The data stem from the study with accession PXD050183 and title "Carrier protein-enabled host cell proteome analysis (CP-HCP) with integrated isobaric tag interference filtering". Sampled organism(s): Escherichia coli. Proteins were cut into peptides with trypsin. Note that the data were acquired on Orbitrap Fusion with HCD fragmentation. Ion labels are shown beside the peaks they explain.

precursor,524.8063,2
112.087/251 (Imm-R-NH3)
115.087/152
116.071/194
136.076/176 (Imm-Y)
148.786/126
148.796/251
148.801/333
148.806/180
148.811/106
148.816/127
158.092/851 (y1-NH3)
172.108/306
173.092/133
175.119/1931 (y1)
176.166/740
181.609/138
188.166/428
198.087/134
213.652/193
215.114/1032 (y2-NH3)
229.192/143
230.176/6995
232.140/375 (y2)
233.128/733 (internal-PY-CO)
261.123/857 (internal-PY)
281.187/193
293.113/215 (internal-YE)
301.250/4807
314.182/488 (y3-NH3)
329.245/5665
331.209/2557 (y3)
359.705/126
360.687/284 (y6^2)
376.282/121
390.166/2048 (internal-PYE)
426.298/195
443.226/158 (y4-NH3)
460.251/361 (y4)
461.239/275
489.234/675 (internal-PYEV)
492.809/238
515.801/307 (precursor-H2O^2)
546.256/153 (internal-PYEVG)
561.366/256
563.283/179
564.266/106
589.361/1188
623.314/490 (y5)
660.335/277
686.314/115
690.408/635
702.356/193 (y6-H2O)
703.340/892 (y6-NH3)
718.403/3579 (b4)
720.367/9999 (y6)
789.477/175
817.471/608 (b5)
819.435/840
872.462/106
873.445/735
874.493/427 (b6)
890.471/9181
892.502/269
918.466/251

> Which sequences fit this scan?
(tmt)-VPYEVGR, 99%

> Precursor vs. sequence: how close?
With a calculated m/z of 524.8031, the error comes to +6.2 ppm.